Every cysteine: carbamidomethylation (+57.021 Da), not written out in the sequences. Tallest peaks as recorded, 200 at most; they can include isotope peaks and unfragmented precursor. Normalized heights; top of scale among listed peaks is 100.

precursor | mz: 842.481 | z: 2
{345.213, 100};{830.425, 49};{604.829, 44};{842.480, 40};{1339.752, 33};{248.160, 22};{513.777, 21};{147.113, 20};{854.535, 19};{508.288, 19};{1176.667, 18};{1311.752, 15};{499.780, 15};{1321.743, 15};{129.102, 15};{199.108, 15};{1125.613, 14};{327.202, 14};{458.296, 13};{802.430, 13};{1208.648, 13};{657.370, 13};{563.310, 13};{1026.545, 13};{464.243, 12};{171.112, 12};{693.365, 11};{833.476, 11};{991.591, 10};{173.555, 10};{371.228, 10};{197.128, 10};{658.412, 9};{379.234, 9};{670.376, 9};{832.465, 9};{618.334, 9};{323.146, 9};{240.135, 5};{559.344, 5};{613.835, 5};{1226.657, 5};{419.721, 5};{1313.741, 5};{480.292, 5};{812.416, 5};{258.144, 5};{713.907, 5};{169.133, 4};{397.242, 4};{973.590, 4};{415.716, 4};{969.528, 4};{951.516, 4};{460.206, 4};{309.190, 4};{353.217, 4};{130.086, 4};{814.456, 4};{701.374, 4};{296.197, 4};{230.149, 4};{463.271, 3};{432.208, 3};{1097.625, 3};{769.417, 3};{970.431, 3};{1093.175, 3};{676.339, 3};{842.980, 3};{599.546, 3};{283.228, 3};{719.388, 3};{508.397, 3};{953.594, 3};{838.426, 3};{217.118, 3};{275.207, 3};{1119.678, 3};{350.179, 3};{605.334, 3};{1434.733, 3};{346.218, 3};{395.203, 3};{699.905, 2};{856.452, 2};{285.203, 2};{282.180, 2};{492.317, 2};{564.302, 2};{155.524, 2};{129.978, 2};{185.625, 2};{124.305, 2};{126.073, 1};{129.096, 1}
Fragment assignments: 345.213 [y3] | 830.425 [b7] | 604.829 [b11-H2O^2+] | 842.480 [prec^2+] | 1339.752 [b12] | 248.160 [y2] | 513.777 [b9^2+] | 147.113 [y1] | 854.535 [y8] | 508.288 [b4] | 1176.667 [y11] | 1311.752 [a12] | 1321.743 [b12-H2O] | 129.102 [y1-H2O] | 199.108 [int. PT] | 1125.613 [b10] | 327.202 [y3-H2O] | 458.296 [y4] | 802.430 [a7] | 1208.648 [b11-H2O] | 657.370 [y12^2+] | 563.310 [b10^2+] | 1026.545 [b9] | 464.243 [b8^2+] | 171.112 [int. PT-CO] | 693.365 [b6] | 833.476 [prec-H2O^2+] | 991.591 [y9] | 371.228 [b3] | 197.128 [int. PV] | 658.412 [y6] | 670.376 [b12^2+] | 323.146 [int. HGQ] | 240.135 [b2-H2O] | 559.344 [y5] | 613.835 [b11^2+] | 1226.657 [b11] | 1313.741 [y12] | 480.292 [a4] | 812.416 [b7-H2O] | 258.144 [b2] | 713.907 [y13^2+] | 169.133 [int. PV-CO] | 397.242 [int. PVVT] | 973.590 [y9-H2O] | 415.716 [b7^2+] | 460.206 [int. HGQH] | 353.217 [b3-H2O] | 130.086 [y1-NH3] | 296.197 [int. PVV] | 230.149 [a2] | 1097.625 [a10] | 676.339 [b6-NH3] | 842.980 [prec^2+ 13C] | 605.334 [b11-H2O^2+ 13C] | 346.218 [y3 13C]
ID: KEIHGQHPVVTLPTK, 0.99
PTMs: none
Molecular formula: C76H126N22O21
Explained intensity: 83%
Cleavages seen: 12 of 14
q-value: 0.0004
Order taken from the database: K1-E2, G5-Q6

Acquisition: Digestion: trypsin. Run on Orbitrap Fusion.